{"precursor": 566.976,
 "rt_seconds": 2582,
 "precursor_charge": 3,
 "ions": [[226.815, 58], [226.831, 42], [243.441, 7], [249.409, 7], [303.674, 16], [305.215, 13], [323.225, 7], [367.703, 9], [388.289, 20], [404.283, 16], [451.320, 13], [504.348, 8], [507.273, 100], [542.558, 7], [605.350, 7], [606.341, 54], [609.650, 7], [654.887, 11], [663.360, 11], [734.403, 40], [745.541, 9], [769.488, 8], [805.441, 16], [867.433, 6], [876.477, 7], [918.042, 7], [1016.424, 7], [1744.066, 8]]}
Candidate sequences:
* [+304.2071]-SDVQAAK[+304.2071]DDAA	99%
Mods: a TMTpro tag on the N-terminus and a TMTpro tag on K7
Calculated mass: 1697.9081 Da
Share of listed intensity explained: 50%
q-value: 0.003
Measured neutral mass: 1697.906 Da
Peptide ends: one end was not made by the enzyme
Peak labels: 507.273 b(2) +[+304.2071]-SD | 606.341 b(3) +V | 734.403 b(4) +Q | 805.441 b(5) +A | 876.477 b(6) +A | 654.887 b(7)^2+ +K[+304.2071] | 504.348 int. AK[+304.2071] | 663.360 int. K[+304.2071]DD | 305.215 tag ion

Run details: Enzyme: trypsin. Mass spectrometer: Orbitrap Fusion Lumos.